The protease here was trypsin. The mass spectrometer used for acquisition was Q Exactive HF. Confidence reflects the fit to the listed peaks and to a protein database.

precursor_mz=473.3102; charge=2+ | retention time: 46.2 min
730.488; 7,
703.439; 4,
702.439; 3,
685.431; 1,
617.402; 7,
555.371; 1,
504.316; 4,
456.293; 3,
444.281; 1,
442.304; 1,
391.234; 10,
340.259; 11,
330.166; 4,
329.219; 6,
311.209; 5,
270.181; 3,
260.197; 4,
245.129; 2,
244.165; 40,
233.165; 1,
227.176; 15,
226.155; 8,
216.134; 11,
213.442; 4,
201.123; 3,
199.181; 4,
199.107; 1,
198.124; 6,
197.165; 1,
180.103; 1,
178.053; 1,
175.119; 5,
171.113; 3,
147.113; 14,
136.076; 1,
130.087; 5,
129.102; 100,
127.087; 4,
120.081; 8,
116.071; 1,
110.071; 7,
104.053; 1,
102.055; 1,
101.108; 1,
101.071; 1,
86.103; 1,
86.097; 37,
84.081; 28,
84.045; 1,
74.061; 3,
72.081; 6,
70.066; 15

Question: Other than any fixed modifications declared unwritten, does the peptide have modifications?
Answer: Negative.

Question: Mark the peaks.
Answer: 147.113 y1 +K; 244.165 y2 +P; 391.234 y3 +F; 504.316 y4 +L; 617.402 y5 +I; 730.488 y6 +L; 216.134 b2 +SK; 329.219 b3 +L; 442.304 b4 +I; 129.102 y1-H2O; 130.087 y1-NH3; 226.155 y2-H2O; 198.124 b2-H2O; 199.107 b2-NH3; 311.209 b3-H2O; 685.431 b6-NH3; 199.181 int(LI-CO); 227.176 int(LI); 245.129 int(FP); 340.259 int(LIL); 70.066 Imm-P; 84.081 Imm-K-NH3; 86.097 Imm-L/I; 101.108 Imm-K; 120.081 Imm-F

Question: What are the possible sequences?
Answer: SKLILFPK, 0.99

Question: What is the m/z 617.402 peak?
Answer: For m/z 617.402, the assignment is y5: the last 5 residues (ILFPK), charge 1+.

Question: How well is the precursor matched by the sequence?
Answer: Using the theoretical m/z of 473.3102, one obtains an error of 0.0 ppm.

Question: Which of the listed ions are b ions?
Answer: b2, b3 and b4.

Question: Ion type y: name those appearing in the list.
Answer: y1, y2, y3, y4, y5 and y6.